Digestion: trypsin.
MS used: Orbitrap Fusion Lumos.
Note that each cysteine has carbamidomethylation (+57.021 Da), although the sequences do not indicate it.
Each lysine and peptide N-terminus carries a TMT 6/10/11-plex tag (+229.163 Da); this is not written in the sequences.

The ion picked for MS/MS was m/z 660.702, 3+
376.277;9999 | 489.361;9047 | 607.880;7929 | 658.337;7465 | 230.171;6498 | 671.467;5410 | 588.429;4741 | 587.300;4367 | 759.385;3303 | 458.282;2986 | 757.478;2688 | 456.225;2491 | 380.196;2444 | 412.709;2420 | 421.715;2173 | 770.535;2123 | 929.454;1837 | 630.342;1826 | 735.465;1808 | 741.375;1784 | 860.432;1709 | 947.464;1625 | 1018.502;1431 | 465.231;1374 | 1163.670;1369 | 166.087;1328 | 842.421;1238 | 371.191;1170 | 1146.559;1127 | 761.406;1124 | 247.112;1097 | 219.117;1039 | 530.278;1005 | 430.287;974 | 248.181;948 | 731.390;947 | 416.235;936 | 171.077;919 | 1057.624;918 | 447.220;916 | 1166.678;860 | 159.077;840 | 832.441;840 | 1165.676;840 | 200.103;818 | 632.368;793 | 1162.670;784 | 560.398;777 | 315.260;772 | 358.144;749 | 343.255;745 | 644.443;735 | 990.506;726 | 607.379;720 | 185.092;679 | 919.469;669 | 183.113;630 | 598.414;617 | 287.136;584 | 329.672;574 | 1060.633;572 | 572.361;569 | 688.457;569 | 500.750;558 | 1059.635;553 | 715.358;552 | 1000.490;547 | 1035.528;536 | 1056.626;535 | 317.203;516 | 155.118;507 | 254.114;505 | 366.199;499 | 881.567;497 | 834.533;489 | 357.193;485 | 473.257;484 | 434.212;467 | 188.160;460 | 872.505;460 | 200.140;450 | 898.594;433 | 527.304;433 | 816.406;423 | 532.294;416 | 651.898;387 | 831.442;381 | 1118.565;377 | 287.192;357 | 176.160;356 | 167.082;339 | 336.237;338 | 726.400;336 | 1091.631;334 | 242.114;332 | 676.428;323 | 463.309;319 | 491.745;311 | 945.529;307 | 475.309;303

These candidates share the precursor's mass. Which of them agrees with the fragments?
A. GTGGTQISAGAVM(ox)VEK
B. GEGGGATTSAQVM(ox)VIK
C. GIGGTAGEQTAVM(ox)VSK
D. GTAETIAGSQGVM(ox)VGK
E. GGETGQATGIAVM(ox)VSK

(B)

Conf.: firm
Peak assignments: y1 at 376.277; y2 at 489.361; y3 at 588.429; y4 at 735.465; y5 at 834.533; b1 at 287.192; b2 at 416.235; b3 at 473.257; b4 at 530.278; b5 at 587.300; b6 at 658.337; b7 at 759.385; b8 at 860.432; b9 at 947.464; b10 at 1018.502; b11 at 1146.559; y4-CH4SO at 671.467; y5-CH4SO at 770.535; y6-CH4SO at 898.594; b7-H2O at 741.375; b8-H2O at 842.421; b9-H2O at 929.454; b10-H2O at 1000.490; a6 at 630.342; a7 at 731.390; a8 at 832.441; a9 at 919.469; a10 at 990.506; a11 at 1118.565; int(SAQ) at 287.136; tag ion at 230.171